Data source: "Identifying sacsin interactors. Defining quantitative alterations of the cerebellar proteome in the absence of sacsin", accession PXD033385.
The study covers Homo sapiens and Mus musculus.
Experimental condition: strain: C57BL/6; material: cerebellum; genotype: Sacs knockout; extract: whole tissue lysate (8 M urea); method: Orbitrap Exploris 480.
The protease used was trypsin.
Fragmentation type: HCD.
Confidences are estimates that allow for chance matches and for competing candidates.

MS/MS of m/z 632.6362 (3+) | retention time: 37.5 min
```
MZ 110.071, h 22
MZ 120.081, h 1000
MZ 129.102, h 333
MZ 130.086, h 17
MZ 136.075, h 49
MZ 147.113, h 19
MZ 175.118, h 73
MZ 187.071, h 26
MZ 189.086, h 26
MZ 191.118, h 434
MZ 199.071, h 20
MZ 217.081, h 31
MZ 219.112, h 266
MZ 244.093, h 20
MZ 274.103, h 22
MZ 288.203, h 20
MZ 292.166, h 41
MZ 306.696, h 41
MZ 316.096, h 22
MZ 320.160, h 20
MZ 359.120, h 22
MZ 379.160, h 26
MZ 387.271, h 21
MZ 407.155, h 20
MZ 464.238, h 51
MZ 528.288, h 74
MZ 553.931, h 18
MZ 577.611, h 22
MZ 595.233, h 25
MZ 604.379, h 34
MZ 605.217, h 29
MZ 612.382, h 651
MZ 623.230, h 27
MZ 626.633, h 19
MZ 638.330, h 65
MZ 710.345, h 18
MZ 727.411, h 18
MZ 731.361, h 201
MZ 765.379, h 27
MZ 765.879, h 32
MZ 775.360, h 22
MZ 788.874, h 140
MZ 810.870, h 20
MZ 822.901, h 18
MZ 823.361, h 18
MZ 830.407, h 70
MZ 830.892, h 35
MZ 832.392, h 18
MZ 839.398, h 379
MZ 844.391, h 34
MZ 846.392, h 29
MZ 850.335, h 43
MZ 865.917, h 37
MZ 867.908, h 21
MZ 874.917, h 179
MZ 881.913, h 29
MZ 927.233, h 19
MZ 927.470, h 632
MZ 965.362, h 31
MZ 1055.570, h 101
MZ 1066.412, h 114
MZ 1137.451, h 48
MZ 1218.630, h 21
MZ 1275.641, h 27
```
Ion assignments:
175.118  y(1) +R
288.203  y(2) +I
387.271  y(3) +V
612.382  y(5) +PQ
306.696  y(5)(2+)
727.411  y(6) +D
927.470  y(8) +PC
464.238  y(8)(2+)
1055.570  y(9) +K
528.288  y(9)(2+)
1218.630  y(10) +Y
1275.641  y(11) +G
638.330  y(11)(2+)
731.361  y(13)(2+) +GE
788.874  y(14)(2+) +D
839.398  y(15)(2+) +T
874.917  y(16)(2+) +A
219.112  b(2) +FA
320.160  b(3) +T
830.892  y(15)-NH3(2+)
865.917  y(16)-H2O(2+)
191.118  a(2)
292.166  a(3)
626.633  prec-H2O(3+)
187.071  GE internal
189.086  TD-CO internal
199.071  TD-H2O internal
217.081  TD internal
244.093  GEG internal
274.103  TDG internal
316.096  PCD internal
359.120  DGEG internal
407.155  GEGY internal
120.081  imm F
136.075  imm Y
Leading candidate: FATDGEGYKPCDPQVIR (0.99)
PTMs: none
Elemental formula: C83H126N22O27S
Cleavages seen: 13 of 16
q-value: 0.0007